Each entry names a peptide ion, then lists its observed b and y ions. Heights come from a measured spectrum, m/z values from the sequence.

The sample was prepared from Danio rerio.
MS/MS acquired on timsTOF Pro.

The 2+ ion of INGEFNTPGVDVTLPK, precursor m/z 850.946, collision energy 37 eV
- 228.1343;58 b2
- 244.1656;100 y2
- 285.1557;41 b3
- 357.2496;59 y3
- 414.1983;39 b4
- 458.2973;11 y4
- 557.3657;28 y5
- 561.2667;75 b5
- 672.3926;14 y6
- 675.3097;47 b6
- 771.4611;34 y7
- 776.3574;13 b7
- 828.4825;33 y8
- 873.4101;25 b8
- 925.5353;41 y9
- 1026.5830;28 y10
- 1140.6260;24 y11
- 1457.7271;27 b14

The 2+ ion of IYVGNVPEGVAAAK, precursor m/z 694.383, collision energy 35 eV
- 277.1547;18 b2
- 289.1870;14 y3
- 360.2242;34 y4
- 376.2231;16 b3
- 433.2445;10 b4
- 459.2926;6 y5
- 516.3140;9 y6
- 547.2875;31 b5
- 645.3566;9 y7
- 646.3559;16 b6
- 742.4094;100 y8
- 743.4086;16 b7
- 841.4778;11 y9
- 955.5208;7 y10
- 1012.5422;14 y11
- 1111.6106;8 y12

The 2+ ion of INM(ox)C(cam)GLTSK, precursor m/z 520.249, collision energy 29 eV
- 335.1925;15 y3
- 448.2766;43 y4
- 505.2980;100 y5
- 535.2003;36 b4
- 592.2218;33 b5
- 665.3287;35 y6
- 812.3641;25 y7
- 893.3856;8 b8
- 926.4070;8 y8

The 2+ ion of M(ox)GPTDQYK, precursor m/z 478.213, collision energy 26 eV
- 310.1761;36 y2
- 438.2347;67 y3
- 518.1915;56 b5
- 553.2617;60 y4
- 646.2501;15 b6
- 654.3093;100 y5
- 751.3621;70 y6
- 808.3835;58 y7
- 809.3134;27 b7

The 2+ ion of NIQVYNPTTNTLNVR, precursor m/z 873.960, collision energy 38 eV
- 356.1928;100 b3
- 388.2303;51 y3
- 455.2613;54 b4
- 602.3621;11 y5
- 618.3246;37 b5
- 716.4050;8 y6
- 732.3675;59 b6
- 817.4526;26 y7
- 829.4203;44 b7
- 1015.5531;41 y9
- 1129.5961;35 y10
- 1145.5586;14 b10
- 1292.6593;17 y11
- 1391.7278;28 y12

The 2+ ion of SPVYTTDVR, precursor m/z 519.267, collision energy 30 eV
- 274.1874;16 y2
- 284.1605;16 b3
- 389.2143;7 y3
- 447.2238;5 b4
- 490.2620;27 y4
- 548.2715;3 b5
- 591.3097;54 y5
- 754.3730;100 y6
- 764.3461;1 b7
- 853.4414;28 y7
- 863.4146;1 b8
- 950.4942;6 y8

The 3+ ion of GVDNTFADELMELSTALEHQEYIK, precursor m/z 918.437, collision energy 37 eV
- 487.2147;100 b5
- 552.3028;49 y4
- 634.2831;34 b6
- 780.8989;59 y13++
- 967.4824;50 y16++
- 1024.9958;43 y17++
- 1060.5144;14 y18++
- 1062.4739;62 b10
- 1130.5841;31 y9
- 1134.0487;59 y19++
- 1241.5940;49 y21++
- 1299.1074;85 y22++

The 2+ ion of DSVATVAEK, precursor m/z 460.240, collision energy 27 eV
- 276.1554;26 y2
- 302.1347;12 b3
- 347.1925;100 y3
- 373.1718;42 b4
- 446.2609;28 y4
- 547.3086;25 y5
- 618.3457;48 y6
- 717.4141;49 y7
- 773.3676;34 b8
- 804.4462;5 y8

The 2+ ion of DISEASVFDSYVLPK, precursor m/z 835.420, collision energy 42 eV
- 229.1183;33 b2
- 244.1656;24 y2
- 316.1503;51 b3
- 357.2496;63 y3
- 445.1929;100 b4
- 456.3181;12 y4
- 516.2300;59 b5
- 603.2620;12 b6
- 619.3813;50 y5
- 702.3304;70 b7
- 706.4134;67 y6
- 821.4404;14 y7
- 849.3989;13 b8
- 964.4258;12 b9
- 968.5088;53 y8
- 1051.4579;24 b10
- 1067.5771;51 y9
- 1154.6093;42 y10
- 1225.6464;26 y11
- 1441.7209;50 y13

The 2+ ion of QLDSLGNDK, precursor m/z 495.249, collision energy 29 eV
- 242.1499;7 b2
- 262.1397;28 y2
- 376.1827;24 y3
- 433.2041;100 y4
- 546.2882;59 y5
- 557.2930;13 b5
- 633.3203;14 y6
- 748.3472;24 y7
- 843.3843;8 b8
- 861.4312;18 y8

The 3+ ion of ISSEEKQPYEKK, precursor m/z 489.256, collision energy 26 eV
- 275.2078;65 y2
- 332.6869;28 y5++
- 404.2504;23 y3
- 417.1980;19 b4
- 450.2271;6 b8++
- 460.7636;27 y7++
- 525.2849;35 y8++
- 567.3137;38 y4
- 589.8062;37 y9++
- 633.3223;51 y10++
- 660.3275;48 b11++
- 664.3665;97 y5
- 674.3356;26 b6
- 676.8383;100 y11++
- 792.4250;19 y6
- 802.3941;26 b7
- 920.5200;22 y7
- 1049.5626;6 y8
- 1062.5103;11 b9
- 1178.6052;7 y9

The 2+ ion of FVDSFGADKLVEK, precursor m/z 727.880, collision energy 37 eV
- 375.2238;68 y3
- 449.2031;85 b4
- 488.3079;98 y4
- 596.2715;60 b5
- 616.4028;81 y5
- 802.4669;72 y7
- 859.4883;72 y8
- 967.4520;100 b9
- 1006.5568;75 y9
- 1093.5887;36 y10
- 1179.6045;19 b11
- 1208.6157;17 y11

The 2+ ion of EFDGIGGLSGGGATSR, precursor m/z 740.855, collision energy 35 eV
- 277.1183;29 b2
- 363.1987;31 y3
- 392.1452;18 b3
- 434.2358;8 y4
- 449.1667;81 b4
- 491.2572;54 y5
- 548.2787;100 y6
- 562.2507;40 b5
- 605.3002;75 y7
- 619.2722;67 b6
- 676.2937;39 b7
- 692.3322;56 y8
- 789.3777;20 b8
- 805.4163;15 y9
- 862.4377;80 y10
- 876.4098;17 b9
- 919.4592;69 y11
- 933.4312;20 b10
- 990.4527;9 b11
- 1032.5432;27 y12
- 1089.5647;15 y13
- 1118.5112;25 b13
- 1204.5917;19 y14

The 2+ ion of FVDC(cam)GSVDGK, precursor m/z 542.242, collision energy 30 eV
- 247.1441;15 b2
- 319.1612;46 y3
- 362.1711;59 b3
- 418.2296;57 y4
- 505.2617;79 y5
- 522.2017;12 b4
- 562.2831;66 y6
- 722.3138;13 y7
- 837.3407;100 y8
- 936.4091;15 y9